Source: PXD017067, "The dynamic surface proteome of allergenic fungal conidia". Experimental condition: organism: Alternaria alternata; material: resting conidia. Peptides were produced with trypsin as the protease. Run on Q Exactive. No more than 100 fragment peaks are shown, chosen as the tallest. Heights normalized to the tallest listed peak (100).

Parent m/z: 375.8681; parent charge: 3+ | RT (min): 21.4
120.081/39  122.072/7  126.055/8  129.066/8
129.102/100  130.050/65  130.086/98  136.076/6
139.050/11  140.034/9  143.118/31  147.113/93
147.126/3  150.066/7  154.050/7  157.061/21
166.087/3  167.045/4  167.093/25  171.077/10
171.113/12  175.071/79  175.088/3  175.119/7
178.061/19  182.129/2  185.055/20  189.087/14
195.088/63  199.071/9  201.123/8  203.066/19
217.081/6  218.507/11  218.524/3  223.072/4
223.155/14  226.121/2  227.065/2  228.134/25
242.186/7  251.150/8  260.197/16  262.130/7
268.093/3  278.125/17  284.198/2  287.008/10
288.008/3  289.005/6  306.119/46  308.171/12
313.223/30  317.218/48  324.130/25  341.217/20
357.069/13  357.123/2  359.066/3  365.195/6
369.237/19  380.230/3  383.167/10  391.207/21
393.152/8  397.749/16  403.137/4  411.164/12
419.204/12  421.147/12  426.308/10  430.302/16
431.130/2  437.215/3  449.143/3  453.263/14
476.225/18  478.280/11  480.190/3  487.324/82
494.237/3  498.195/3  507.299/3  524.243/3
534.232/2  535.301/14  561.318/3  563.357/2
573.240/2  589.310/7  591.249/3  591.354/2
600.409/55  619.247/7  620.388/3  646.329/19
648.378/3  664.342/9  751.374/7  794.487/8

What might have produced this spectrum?
DSEGHIGLGIK
Certainty: 99%

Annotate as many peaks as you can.
y1-H2O+ at 129.102, y1-NH3+ at 130.086, y1+ at 147.113, y5+ at 487.324, a2+ at 175.071, y6+ at 600.409, y3+ at 317.218, internal EGH-H2O at 306.119, internal EGH at 324.130, internal GLG at 228.134, b2-H2O+ at 185.055, internal IGLG at 341.217, b2+ at 203.066, y7++ at 369.237, y2+ at 260.197, y8++ at 397.749, y4+ at 430.302, y9-H2O++ at 453.263, internal SEGH at 411.164, internal GHI at 308.171, y8+ at 794.487, y2-H2O+ at 242.186, internal GHIG at 365.195, internal EGHI at 437.215, internal IGL at 284.198

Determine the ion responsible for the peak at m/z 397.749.
The signal at m/z 397.749 is annotated y8++: the last 8 residues (GHIGLGIK), charge 2+.